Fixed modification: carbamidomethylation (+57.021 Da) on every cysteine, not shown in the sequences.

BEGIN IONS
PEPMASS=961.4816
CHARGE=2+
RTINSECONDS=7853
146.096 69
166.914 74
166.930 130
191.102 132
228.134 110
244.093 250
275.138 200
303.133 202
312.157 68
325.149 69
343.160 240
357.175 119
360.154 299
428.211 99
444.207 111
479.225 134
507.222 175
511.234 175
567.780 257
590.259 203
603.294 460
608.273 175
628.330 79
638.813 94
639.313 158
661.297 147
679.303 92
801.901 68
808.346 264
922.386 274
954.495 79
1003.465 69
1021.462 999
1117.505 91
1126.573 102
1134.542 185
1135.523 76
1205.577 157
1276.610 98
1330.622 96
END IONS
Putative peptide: (+26.02)-EFGFTAENVLAAINEVTA
Chance of being right: 0.90
Runners-up: none close
Modified residues: an acetaldehyde adduct on the N-terminus; Monoisotopic mass: 1920.9469 Da; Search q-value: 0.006; Protein: Transketolase (tkt, A0A9E4N6I2); Protein positions: 645-662
Explained peaks: {"191.102": "y2+", "303.133": "b2+", "360.154": "b3+", "507.222": "b4+", "608.273": "b5+", "679.303": "b6+", "808.346": "b7+", "922.386": "b8+", "1021.462": "b9+", "1134.542": "b10+", "1205.577": "b11+", "1276.610": "b12+", "628.330": "y6-H2O+", "590.259": "b5-H2O+", "661.297": "b6-H2O+", "1117.505": "b10-NH3+", "275.138": "a2+", "479.225": "a4+", "228.134": "int. IN", "244.093": "int. EN", "325.149": "int. ENV-H2O", "343.160": "int. ENV", "357.175": "int. INE", "428.211": "int. AINE", "444.207": "int. NEVT"}

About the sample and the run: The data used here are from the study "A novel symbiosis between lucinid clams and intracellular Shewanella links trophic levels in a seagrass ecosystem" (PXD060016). Metaproteomic study of gill tissue from the lucinid clam Loripes orbiculatus collected in intertidal seagrass meadows at two sites, characterising the sulfur-oxidizing symbiont and a novel intracellular Shewanella symbiont. Twenty specimens (10 per site) were analysed. enzyme=trypsin. The measurements used Q Exactive HF as the mass spectrometer and HCD for fragmentation.